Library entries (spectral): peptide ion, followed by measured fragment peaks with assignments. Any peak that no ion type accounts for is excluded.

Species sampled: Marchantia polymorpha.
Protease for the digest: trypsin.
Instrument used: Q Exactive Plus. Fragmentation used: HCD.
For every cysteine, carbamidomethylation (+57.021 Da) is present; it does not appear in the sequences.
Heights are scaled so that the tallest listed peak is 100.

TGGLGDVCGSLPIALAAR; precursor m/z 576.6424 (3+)
131.081	2	a2+
133.043	9	immonium C(cam)
159.076	5	b2+
175.118	10	y1+
183.149	31	int. LP-CO
185.128	2	int. IA
187.107	10	int. DV-CO
211.143	14	int. LP
215.102	4	int. DV
216.097	9	b3+
246.155	4	y2+
282.180	6	int. PIA
287.080	5	int. CGS-H2O
300.164	2	y3-NH3+
301.186	4	a4+
305.089	2	int. CGS
317.191	9	y3+
329.180	4	b4+
356.228	37	y7++
395.264	2	int. LPIA
404.157	2	int. VCGS
430.275	13	y4+
483.217	7	b6-H2O+
501.230	9	b6+
501.312	52	y5+
572.302	3	a7+
582.289	7	b7-H2O+
600.296	9	b7+
614.395	18	y6+
711.448	100	y7+
760.329	3	b8+
799.340	2	b9-H2O+
817.345	3	b9+
824.532	2	y8+
886.366	13	b10-H2O+
904.380	4	b10+
968.587	6	y10+
999.449	5	b11-H2O+
1017.457	5	b11+
Reliability: confident

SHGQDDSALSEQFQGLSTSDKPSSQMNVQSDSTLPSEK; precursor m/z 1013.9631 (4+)
101.071	11	immonium Q
104.053	4	immonium M
120.081	17	immonium F
129.102	6	y1-H2O+
147.112	4	y1+
200.139	7	int. VQ-CO
216.097	4	int. SQ
217.081	8	int. SE
225.097	11	b2+
228.134	6	int. VQ
246.089	4	int. MN
258.107	4	int. EQ
276.131	8	int. QF
314.133	4	int. PSE
342.177	4	int. NVQ
345.138	9	int. SEQ
363.186	6	y3+
442.226	5	y4-H2O+
456.197	6	b9++
460.239	100	y4+
499.710	4	b10++
525.203	4	b5+
537.258	6	y10-H2O++
555.225	6	b11-H2O++
573.324	10	y5+
628.258	10	b12++
640.229	4	b6+
656.361	23	y6-H2O+
674.365	5	y6+
692.788	4	b13-H2O++
701.795	13	b13++
727.259	5	b7+
761.403	13	y7+
765.824	5	b14++
780.287	7	b8-H2O+
785.324	4	b15-H2O++
785.825	4	b15-NH3++
794.333	18	b15++
798.298	19	b8+
850.885	5	b16++
876.431	11	y8+
894.382	4	b17++
911.381	37	b9+
963.460	35	y9+
980.408	7	b10-H2O+
988.103	4	b28+++
988.441	9	b19++
998.412	10	b10+
1073.506	6	y10-H2O+
1074.493	13	y10-NH3+
1082.998	6	y20++
1091.516	31	y10+
1109.434	4	b11-H2O+
1127.460	12	b11+
1133.524	9	y21++
1168.528	5	y22-NH3++
1177.041	16	y22++
1190.582	9	y11+
1233.581	5	y23++
1245.546	4	b24++
1255.516	15	b12+
1262.102	21	y24++
1304.627	7	y12+
1309.590	7	b25++
1317.618	7	y25-NH3++
1326.130	5	y25++
1399.658	5	y26++
1402.576	8	b13+
1432.128	7	b27++
1481.648	5	b28++
1530.622	5	b14+
Reliability: confident

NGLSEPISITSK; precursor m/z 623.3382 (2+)
102.055	4	immonium E
129.102	8	y1-H2O+
130.086	5	y1-NH3+
143.118	5	int. GL-CO
144.076	15	a2+
147.113	8	y1+
171.112	4	int. GL
172.071	78	b2+
173.129	3	int. LS-CO
183.112	3	int. LS-H2O
183.149	6	int. PI-CO
199.071	6	int. SE-H2O
201.123	12	int. LS
211.143	5	int. PI
217.081	5	int. SE
234.144	8	y2+
240.134	6	int. GLS-H2O
257.161	8	a3+
258.144	4	int. GLS
267.144	8	b3-H2O+
268.128	17	b3-NH3+
280.164	4	int. PIS-H2O
285.155	76	b3+
298.176	4	int. PIS
335.192	20	y3+
354.177	8	b4-H2O+
355.160	6	b4-NH3+
372.187	6	b4+
373.224	9	y7++
448.277	8	y4+
483.218	5	b5-H2O+
484.206	3	b5-NH3+
512.304	4	int. PISIT
535.306	20	y5+
614.326	5	precursor-H2O++
727.433	3	y7-H2O+
745.443	100	y7+
856.479	8	y8-H2O+
874.489	17	y8+
943.499	6	y9-H2O+
961.517	87	y9+
Reliability: confident

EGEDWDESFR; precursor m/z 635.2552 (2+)
102.055	33	a1+
120.081	14	immonium F
159.076	13	a2+
159.091	56	immonium W
169.060	23	b2-H2O+
175.119	28	y1+
187.071	22	b2+
298.103	26	b3-H2O+
314.097	8	int. DES-H2O
322.186	11	y2+
332.107	6	int. DES
409.220	31	y3+
411.674	6	y6-NH3++
413.128	16	b4-H2O+
520.254	9	y4-H2O+
538.259	44	y4+
599.207	13	b5-H2O+
653.287	100	y5+
839.365	51	y6+
954.392	41	y7+
1083.441	6	y8+
1140.449	11	y9+
Reliability: confident

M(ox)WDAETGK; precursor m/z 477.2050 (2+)
102.055	6	immonium E
129.102	42	y1-H2O+
130.086	18	y1-NH3+
147.113	36	y1+
186.124	6	y2-H2O+
204.134	28	y2+
270.125	5	b2-CH4SO+
305.181	41	y3+
306.127	44	a2+
316.112	9	b2-H2O+
334.122	9	b2+
385.149	5	b3-CH4SO+
395.173	4	y7-NH3++
416.216	5	y4-H2O+
434.224	9	y4+
445.205	100	precursor-CH4SO++
449.146	6	b3+
505.260	28	y5+
585.230	5	b5-CH4SO+
602.272	4	y6-H2O+
620.287	76	y6+
743.303	5	b7-CH4SO+
789.346	5	y7-NH3+
806.367	22	y7+
Reliability: confident

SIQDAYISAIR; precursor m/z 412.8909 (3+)
101.071	7	immonium Q
112.086	2	immonium R-NH3
131.081	4	int. SA-CO
136.075	64	immonium Y
157.133	3	int. AI-CO
158.092	3	y1-NH3+
159.076	5	int. SA
173.128	36	a2+
175.118	22	y1+
185.127	2	int. AI
187.070	3	int. DA
201.123	9	b2+
223.639	3	y4++
242.148	4	int. IQ
244.092	14	int. QD
254.148	2	int. ISA-H2O
271.176	10	y2-NH3+
272.159	2	int. ISA
288.202	11	y2+
311.171	1	b3-H2O+
315.128	11	int. QDA
329.180	3	b3+
342.212	2	y3-NH3+
350.133	2	int. DAY
357.176	2	int. IQD
359.239	17	y3+
426.196	5	b4-H2O+
428.262	2	y4-H2O+
429.244	2	y4-NH3+
444.208	6	b4+
446.271	100	y4+
487.249	2	a5+
497.230	7	b5-H2O+
509.766	3	y9-H2O++
515.244	8	b5+
541.341	2	y5-H2O+
559.355	25	y5+
660.299	2	b6-H2O+
678.301	2	b6+
722.418	4	y6+
793.455	3	y7+
Reliability: confident